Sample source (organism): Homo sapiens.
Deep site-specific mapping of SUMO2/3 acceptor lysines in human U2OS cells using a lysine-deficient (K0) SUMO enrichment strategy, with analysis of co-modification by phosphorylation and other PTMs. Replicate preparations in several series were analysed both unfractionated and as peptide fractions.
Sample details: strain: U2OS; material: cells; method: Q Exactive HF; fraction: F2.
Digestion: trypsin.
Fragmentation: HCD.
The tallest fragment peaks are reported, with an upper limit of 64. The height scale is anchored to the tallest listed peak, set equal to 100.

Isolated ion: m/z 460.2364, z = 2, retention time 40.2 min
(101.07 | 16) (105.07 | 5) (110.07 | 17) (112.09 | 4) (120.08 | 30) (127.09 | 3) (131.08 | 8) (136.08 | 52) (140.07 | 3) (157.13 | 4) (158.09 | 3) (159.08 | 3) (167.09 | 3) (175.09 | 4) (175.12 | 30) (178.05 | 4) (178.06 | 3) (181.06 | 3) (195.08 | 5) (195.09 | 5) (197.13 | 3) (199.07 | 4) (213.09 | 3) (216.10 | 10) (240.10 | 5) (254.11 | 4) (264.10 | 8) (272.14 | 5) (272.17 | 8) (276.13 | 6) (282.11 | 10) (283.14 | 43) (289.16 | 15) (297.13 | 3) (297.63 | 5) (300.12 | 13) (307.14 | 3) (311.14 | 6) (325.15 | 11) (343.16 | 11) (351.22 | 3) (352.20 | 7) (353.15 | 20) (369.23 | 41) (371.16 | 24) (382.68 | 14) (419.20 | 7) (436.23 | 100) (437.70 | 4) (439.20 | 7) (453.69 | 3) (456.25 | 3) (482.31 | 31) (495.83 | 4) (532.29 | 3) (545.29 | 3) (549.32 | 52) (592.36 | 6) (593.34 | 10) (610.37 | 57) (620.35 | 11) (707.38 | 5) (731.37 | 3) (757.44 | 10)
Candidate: [Gln->pyro-Glu]-QTSAIFNR
ID confidence: secure, 99%
Modified residues: cyclisation to pyroglutamate on the N-terminus | Elemental formula: C40H62N12O13 | Error: +2.5 ppm | Intensity explained: 47% | Cleavages seen: 6 of 7 | From protein: Chromatin-remodeling ATPase INO80 (INO80, Q9ULG1) | Protein positions: 37-44 | Protein's organism: Homo sapiens
Ion assignments:
imm Q: 101.07
imm R-NH3: 112.09
imm F: 120.08
int(SA-CO): 131.08
y1-NH3: 158.09
int(SA): 159.08
y1: 175.12
b2-H2O: 195.08
b2: 213.09
y2-NH3: 272.14
b3-H2O: 282.11
y2: 289.16
b3: 300.12
a4: 343.16
b4-H2O: 353.15
b4: 371.16
y3-NH3: 419.20
y3: 436.23
y4-NH3: 532.29
y4: 549.32
y5: 620.35
y6: 707.38